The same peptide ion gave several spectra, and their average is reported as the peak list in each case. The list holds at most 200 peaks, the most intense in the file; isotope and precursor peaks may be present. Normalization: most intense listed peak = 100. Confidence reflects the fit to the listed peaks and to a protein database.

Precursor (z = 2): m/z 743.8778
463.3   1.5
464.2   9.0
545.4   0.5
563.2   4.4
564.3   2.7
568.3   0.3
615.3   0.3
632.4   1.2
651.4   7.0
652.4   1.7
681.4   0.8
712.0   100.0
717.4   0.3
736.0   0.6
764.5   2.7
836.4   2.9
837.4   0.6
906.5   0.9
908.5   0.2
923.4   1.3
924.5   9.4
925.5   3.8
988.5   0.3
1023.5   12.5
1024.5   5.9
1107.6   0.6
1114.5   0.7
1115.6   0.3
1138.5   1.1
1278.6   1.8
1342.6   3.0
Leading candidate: [iTRAQ4plex]-GM[Oxidation]DVC[Carbamidomethyl]ISTTAK[iTRAQ4plex]
Estimated probability: 99%
Modifications: an iTRAQ 4-plex tag on the N-terminus, oxidation on M2, carbamidomethylation on C5 and an iTRAQ 4-plex tag on K11
Matched intensity: 37%
Bond coverage: 6 of 10
From protein: Large ribosomal subunit protein uL5c (RPL5, O04603)
Location: 206-216
Protein's organism: Arabidopsis thaliana
Order not shown by the fragments: G1-D3, T9-K11
Identified fragments: y3 = 463.3, b3 = 464.2, b4 = 563.2, y4 = 564.3, y5 = 651.4, y5 iso1 = 652.4, y6 = 764.5, b6 = 836.4, b6 iso1 = 837.4, b7 = 923.4, y7 = 924.5, y7 iso1 = 925.5, y8 = 1023.5, b8 = 1024.5

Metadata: The sample under study is from Arabidopsis thaliana. Note that fragmentation was by CID. Fragment masses are of low resolution, good to about 0.5 m/z.